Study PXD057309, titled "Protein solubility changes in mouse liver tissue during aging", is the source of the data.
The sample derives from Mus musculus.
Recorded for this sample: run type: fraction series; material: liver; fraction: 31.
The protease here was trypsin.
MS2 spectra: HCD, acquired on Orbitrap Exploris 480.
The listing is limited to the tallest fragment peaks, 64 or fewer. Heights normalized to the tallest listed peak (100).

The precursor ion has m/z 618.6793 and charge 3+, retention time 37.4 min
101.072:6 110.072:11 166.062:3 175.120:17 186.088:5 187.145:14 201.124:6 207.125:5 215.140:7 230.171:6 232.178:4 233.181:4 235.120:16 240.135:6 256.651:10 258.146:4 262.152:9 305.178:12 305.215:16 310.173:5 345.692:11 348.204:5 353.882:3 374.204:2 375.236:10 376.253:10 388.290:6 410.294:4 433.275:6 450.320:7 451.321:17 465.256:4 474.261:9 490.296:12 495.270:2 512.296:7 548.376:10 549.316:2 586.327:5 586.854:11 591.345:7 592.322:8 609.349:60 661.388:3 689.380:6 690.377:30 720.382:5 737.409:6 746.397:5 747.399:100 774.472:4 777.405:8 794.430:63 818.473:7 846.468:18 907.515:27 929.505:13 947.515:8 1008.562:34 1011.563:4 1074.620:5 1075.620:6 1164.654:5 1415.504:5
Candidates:
1) (+304.21)-AGGEAGVTLGQPHLSR [high]
Mods: a TMTpro tag on the N-terminus
Monoisotopic mass: 1853.0080 Da
Share of listed intensity explained: 79%
Neutral mass: 1853.016 Da
Residues whose order the peaks leave open: E4-A5
Peaks accounted for:
m/z 101.072: imm. Q
m/z 110.072: imm. H
m/z 175.120: y1
m/z 186.088: internal GQ
m/z 187.145: internal TL-CO
m/z 201.124: internal VT
m/z 207.125: internal PH-CO
m/z 215.140: internal TL
m/z 235.120: internal PH
m/z 240.135: internal GVT-H2O
m/z 256.651: y4(2+)
m/z 258.146: internal GVT
m/z 262.152: y2
m/z 305.178: y5(2+)
m/z 305.215: whole tag
m/z 348.204: internal PHL
m/z 375.236: y3
m/z 376.253: b1
m/z 433.275: b2
m/z 490.296: b3
m/z 495.270: y4-NH3
m/z 512.296: y4
m/z 592.322: y5-NH3
m/z 609.349: y5
m/z 690.377: b5
m/z 720.382: y6-NH3
m/z 737.409: y6
m/z 747.399: b6
m/z 777.405: y7-NH3
m/z 794.430: y7
m/z 818.473: a7
m/z 846.468: b7
m/z 907.515: y8
m/z 929.505: b8-H2O
m/z 947.515: b8
m/z 1008.562: y9
m/z 1164.654: y11